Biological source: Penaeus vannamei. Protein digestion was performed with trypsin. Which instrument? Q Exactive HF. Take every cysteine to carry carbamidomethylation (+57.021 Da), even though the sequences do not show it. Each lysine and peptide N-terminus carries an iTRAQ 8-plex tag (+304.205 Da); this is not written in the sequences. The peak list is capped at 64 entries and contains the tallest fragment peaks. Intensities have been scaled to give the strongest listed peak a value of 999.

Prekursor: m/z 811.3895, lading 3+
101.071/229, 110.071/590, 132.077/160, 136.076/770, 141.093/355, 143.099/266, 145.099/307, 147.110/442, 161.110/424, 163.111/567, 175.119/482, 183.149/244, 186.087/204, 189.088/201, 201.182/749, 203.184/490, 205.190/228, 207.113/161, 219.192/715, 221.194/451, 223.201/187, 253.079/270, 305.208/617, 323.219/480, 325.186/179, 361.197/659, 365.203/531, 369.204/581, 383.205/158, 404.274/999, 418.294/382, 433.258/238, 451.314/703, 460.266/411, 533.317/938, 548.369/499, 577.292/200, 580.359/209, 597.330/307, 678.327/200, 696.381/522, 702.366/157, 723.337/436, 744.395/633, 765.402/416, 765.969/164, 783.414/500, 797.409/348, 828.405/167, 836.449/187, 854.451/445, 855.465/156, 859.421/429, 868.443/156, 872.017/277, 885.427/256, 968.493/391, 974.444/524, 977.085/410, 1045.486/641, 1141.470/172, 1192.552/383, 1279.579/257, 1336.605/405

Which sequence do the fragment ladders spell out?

Charge 3+ and m/z 811.3895 put the neutral mass of the precursor at 2431.147 Da.

y series from the C-terminal end, starting value H2O + H+ (19.018):
y1 175.119: +156.101 = R
y2 361.197: +186.078 = W
y3 460.266: +99.069 = V
y4 597.330: +137.064 = H
y5 744.395: +147.065 = F
y6 859.421: +115.026 = D
y7 974.444: +115.023 = D
y8 1045.486: +71.042 = A
y9 1192.552: +147.066 = F
y10 1279.579: +87.027 = S
y11 1336.605: +57.026 = G
Delta (MH+ - last y): 1095.55 = a stretch that the mass alone does not identify

b ladder, starting at 1.007 for a proton, read from the N-terminus:
b1 404.274: +403.267 = V with the terminal +304.21
b2 533.317: +129.043 = E
b3 696.381: +163.064 = Y
b4 783.414: +87.033 = S
b5 854.451: +71.037 = A
b6 968.493: +114.042 = N

Between the cleavages of b 968.493 and y 1336.605, by the precursor mass: 128.06 = Q

The sequence assigned to this spectrum is VEYSANQGSFADDFHVWR, and its computed mass is 2431.150 Da.

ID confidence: 99%
Fragment assignments: {"175.12": "y1", "361.20": "y2", "460.27": "y3", "597.33": "y4", "744.40": "y5", "859.42": "y6", "974.44": "y7", "1045.49": "y8", "1192.55": "y9", "1279.58": "y10", "1336.61": "y11", "404.27": "b1", "533.32": "b2", "696.38": "b3", "783.41": "b4", "854.45": "b5", "968.49": "b6", "765.40": "b4-H2O", "836.45": "b5-H2O", "186.09": "internal AN", "101.07": "imm. Q", "110.07": "imm. H", "136.08": "imm. Y"}